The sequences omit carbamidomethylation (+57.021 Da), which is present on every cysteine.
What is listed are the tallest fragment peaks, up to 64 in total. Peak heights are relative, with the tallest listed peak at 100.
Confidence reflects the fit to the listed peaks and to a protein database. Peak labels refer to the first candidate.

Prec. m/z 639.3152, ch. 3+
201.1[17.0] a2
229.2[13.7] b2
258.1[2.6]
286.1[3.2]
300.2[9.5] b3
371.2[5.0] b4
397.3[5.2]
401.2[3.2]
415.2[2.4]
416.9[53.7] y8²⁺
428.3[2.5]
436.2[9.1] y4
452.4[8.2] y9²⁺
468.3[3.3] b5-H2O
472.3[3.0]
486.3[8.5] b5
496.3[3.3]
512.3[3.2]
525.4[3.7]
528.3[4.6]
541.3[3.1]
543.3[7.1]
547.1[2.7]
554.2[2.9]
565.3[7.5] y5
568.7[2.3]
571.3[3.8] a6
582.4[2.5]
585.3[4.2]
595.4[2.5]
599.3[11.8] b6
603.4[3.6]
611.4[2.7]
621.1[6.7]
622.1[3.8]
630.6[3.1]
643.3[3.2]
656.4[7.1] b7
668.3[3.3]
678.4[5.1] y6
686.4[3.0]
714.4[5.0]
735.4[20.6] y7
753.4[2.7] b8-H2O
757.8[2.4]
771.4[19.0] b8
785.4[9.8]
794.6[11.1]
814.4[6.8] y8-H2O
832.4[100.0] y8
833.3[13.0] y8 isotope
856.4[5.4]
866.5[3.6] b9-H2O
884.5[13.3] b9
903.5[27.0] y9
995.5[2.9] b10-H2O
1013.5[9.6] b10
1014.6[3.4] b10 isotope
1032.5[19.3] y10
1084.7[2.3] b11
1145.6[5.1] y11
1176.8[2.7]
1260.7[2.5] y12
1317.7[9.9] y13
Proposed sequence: DLAADLGDLEAPGLEMGTK
Probability: 99%
Formula: C81H134N20O31S | Monoisotopic mass: 1914.9245 Da | Backbone bonds with an ion: 14 of 18 | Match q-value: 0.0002 | Order not fixed by the main ion series: D1-L2, M16-K19

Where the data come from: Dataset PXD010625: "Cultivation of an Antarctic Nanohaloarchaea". Recorded for this sample: run type: fraction series; organism: Candidatus Nanohaloarchaeum antarcticus with Halorubrum lacusprofundi (enrichment co-culture); material: cells (whole cell protein extract); extract: SDS-PAGE gel slice, in-gel trypsin digest; fraction: gel slice 95-175 kDa. Peptides were produced with trypsin as the protease. Instrument | Orbitrap Fusion Lumos. Fragment masses are of low resolution, good to about 0.5 m/z.